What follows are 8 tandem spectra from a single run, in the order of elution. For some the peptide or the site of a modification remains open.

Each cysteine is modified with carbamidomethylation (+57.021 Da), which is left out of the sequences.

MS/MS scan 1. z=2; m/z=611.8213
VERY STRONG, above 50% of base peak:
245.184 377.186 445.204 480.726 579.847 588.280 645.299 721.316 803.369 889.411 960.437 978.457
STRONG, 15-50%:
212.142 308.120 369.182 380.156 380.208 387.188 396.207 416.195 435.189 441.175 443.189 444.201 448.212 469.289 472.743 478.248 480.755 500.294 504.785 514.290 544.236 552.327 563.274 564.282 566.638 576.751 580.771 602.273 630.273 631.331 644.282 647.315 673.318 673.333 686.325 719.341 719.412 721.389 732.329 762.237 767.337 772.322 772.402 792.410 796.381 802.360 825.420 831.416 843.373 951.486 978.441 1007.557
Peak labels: y2 (245.184) | b3 (377.186) | int. EVSA (387.188) | b4 (448.212) | b7 (721.316) | b8-H2O (802.360) | b8-NH3 (803.369) | b9-H2O (889.411) | b10-H2O (960.437) | b10 (978.457)
Best hit: FTQAGSEVSALL
Chance of being right: 55%
Not ruled out: none found

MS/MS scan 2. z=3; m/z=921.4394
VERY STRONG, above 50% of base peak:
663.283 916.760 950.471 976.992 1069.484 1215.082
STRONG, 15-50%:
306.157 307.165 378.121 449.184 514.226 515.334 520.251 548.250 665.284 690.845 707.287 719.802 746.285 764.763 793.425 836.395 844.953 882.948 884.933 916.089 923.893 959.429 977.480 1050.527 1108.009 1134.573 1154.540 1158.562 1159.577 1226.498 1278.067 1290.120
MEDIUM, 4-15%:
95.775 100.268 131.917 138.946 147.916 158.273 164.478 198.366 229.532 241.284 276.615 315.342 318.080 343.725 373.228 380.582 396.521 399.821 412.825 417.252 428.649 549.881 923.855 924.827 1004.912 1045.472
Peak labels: a2 (306.157) | y5-NH3 2+ (307.165) | b3 (449.184) | y4 (515.334) | b4 (548.250) | b5 (663.283) | y12 2+ (690.845) | y6 (793.425) | y15 2+ (836.395) | y16 2+ (884.933) | y18 2+ (976.992) | y19 2+ (1050.527) | y20 2+ (1108.009) | y9-NH3 (1134.573) | y22 2+ (1215.082)
Best hit: WFDVDFPSPGPHGGDKETYN(deam)NIIR
Chance of being right: 85%
Not ruled out: none found
Bonds covered: 10 of 23
Taxon: Homo sapiens

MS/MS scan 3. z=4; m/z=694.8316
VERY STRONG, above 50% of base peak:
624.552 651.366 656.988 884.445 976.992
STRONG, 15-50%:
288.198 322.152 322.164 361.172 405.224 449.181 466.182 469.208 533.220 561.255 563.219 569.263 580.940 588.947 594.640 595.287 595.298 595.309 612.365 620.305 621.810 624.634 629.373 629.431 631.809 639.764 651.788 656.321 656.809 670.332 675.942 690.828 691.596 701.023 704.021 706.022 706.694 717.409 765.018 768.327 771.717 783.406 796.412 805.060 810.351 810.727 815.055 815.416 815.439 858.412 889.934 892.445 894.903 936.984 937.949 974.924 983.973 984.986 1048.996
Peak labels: y2 (288.198) | b3 (449.181) | y5 (629.373) | y16 2+ (884.445)
Best hit: WFDIDFPSPGPHGGDKETYNNIIR at M+1
Chance of being right: 30%
Not ruled out: none found

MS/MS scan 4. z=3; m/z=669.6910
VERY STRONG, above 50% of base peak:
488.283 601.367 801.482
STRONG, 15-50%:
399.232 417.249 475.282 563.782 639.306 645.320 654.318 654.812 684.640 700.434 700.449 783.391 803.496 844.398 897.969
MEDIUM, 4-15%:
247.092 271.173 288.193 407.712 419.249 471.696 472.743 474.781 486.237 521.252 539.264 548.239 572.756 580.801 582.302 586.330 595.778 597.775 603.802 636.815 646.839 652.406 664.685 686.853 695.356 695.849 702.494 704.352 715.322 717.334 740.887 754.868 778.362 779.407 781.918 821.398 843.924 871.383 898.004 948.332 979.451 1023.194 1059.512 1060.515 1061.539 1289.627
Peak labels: y2-NH3 (271.173) | y3-H2O (399.232) | b7 2+ (407.712) | y3 (417.249) | y8 2+ (474.781) | b9-NH3 2+ (486.237) | y4 (488.283) | b10-H2O 2+ (521.252) | y5 (601.367) | b11 2+ (603.802) | b12-H2O 2+ (645.320) | b12 2+ (654.318) | y6 (700.434) | y14 2+ (783.391) | y7 (801.482) | y16 2+ (897.969) | b10 (1059.512) | b10 isotope (1060.515) | b12-H2O (1289.627)
Best hit: VLTKPCDSSAFTVLAELR
Chance of being right: 99%
Not ruled out: none found
Bonds covered: 9 of 17
Taxon: Homo sapiens

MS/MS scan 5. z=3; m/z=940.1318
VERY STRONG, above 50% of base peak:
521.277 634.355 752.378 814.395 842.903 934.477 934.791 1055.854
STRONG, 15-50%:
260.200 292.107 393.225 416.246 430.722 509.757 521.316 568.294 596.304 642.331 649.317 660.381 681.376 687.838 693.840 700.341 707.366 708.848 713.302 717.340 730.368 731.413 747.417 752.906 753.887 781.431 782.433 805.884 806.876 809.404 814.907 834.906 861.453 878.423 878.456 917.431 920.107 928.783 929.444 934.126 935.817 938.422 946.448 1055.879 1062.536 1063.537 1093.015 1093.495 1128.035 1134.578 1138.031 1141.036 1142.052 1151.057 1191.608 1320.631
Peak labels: y2 (260.200) | b9-H2O 2+ (430.722) | y4 (521.277) | b13 2+ (596.304) | y5 (634.355) | y11-H2O 2+ (649.317) | b7 (660.381) | y12-NH3 2+ (700.341) | y12 2+ (708.848) | b8 (747.417) | b16 2+ (752.378) | y6 (781.431) | y14-NH3 2+ (805.884) | y14 2+ (814.395) | y15 2+ (842.903) | y16 2+ (878.423) | b9 (878.456) | parent-H2O 3+ (934.126) | b11 (1063.537) | b22 2+ (1093.015) | y21-NH3 2+ (1128.035) | b12 (1134.578) | b23-NH3 2+ (1141.036) | b13 (1191.608)
Best hit: HVGPGVLSMANAGPNTN(deam)GSQFFICTIK
Chance of being right: 75%
Not ruled out: HVGPGVLSMANAGPNTNGSQ(deam)FFICTIK - 10%

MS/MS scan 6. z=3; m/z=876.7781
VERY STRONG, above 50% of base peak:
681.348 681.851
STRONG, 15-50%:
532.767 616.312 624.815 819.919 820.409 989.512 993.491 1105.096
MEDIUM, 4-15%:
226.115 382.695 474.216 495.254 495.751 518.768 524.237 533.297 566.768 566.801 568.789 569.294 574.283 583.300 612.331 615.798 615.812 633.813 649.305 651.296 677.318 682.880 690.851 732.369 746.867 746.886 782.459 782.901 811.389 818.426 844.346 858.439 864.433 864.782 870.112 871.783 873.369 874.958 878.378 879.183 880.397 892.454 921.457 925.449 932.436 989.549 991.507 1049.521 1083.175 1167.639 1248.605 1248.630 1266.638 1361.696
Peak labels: y9 2+ (495.254) | b10 2+ (532.767) | y5 (533.297) | y10 2+ (568.789) | y10 2+ isotope (569.294) | b11-H2O 2+ (574.283) | b11 2+ (583.300) | b12-H2O 2+ (624.815) | b12 2+ (633.813) | b6 (651.296) | y12 2+ (681.348) | y12 2+ isotope (681.851) | b15-NH3 2+ (811.389) | b15 2+ (819.919) | b8 (880.397) | y8 (892.454) | y9 (989.512) | b9 (993.491) | b12-H2O (1248.605) | b12 (1266.638) | y12 (1361.696)
Best hit: GHNGWVTQIATTPQFPDMILSASR at M+1
Chance of being right: 90%
Not ruled out: none found
Bonds covered: 10 of 23

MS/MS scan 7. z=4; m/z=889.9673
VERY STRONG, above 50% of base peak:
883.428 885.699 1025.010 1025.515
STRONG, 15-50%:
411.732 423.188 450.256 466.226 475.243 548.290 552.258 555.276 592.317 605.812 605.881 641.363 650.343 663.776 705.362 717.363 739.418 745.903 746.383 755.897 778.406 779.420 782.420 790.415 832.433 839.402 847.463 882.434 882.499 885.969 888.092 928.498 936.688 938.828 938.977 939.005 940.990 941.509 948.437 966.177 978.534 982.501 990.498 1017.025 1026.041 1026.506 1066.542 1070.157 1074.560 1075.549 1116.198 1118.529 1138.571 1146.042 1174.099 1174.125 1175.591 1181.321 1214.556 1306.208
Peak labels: y9-NH3 2+ (466.226) | b11 2+ (605.812) | b6 (641.363) | b13 2+ (705.362) | y13 2+ (717.363) | b14-H2O 2+ (745.903) | b14-NH3 2+ (746.383) | b15 2+ (790.415) | b16-NH3 2+ (832.433) | y17 2+ (882.434) | parent-NH3 4+ (885.699) | y18 2+ (938.977) | b18 2+ (940.990) | y20 2+ (1025.010) | b20-NH3 2+ (1025.515) | y21 2+ (1074.560) | y22 2+ (1138.571) | y23 2+ (1174.099) | b23-NH3 2+ (1175.591)
Best hit: QSKPVTTPEEIAQVATISAN(deam)GDKEIGNIISDAMK
Chance of being right: 25%
Not ruled out: QSKPVTTPEEIAQVATISANGDKEIGN(deam)IISDAMK - 10%

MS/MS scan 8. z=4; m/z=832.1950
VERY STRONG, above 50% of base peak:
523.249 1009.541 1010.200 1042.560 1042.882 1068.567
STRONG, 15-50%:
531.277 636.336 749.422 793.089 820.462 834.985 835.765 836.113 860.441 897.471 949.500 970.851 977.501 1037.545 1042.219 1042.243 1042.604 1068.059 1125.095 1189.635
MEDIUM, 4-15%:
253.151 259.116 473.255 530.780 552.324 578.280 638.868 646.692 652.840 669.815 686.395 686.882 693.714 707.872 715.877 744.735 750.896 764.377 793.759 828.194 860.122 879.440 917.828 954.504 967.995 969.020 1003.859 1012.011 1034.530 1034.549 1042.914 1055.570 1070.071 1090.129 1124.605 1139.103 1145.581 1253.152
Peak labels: y4 (523.249) | y9-NH3 2+ (530.780) | y9-NH3 2+ isotope (531.277) | b5 (578.280) | y5 (636.336) | y12-NH3 2+ (707.872) | y6 (749.422) | b13 2+ (750.896) | y7 (820.462) | b21 3+ (835.765) | y8 (949.500) | y24 3+ (970.851) | y16 2+ (977.501) | y26 3+ (1042.219) | y26 3+ isotope (1042.560) | b18 2+ (1068.059) | b18 2+ isotope (1068.567) | b19 2+ (1124.605) | y19-H2O 2+ (1139.103) | b10 (1145.581) | b21 2+ (1253.152)
Best hit: SIVDYKPNLDLLEQQHQLIQEALIFDNK at M+1
Chance of being right: 90%
Not ruled out: none found
Bonds covered: 13 of 27

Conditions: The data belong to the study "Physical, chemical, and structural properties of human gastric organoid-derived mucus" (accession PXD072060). Species listed for the study: Homo sapiens and Sus scrofa domesticus. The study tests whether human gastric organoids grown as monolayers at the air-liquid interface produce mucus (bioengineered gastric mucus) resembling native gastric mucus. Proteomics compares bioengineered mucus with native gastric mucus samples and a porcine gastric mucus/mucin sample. The proteins had been digested by trypsin. Instrument: Bruker Daltonics timsTOF series.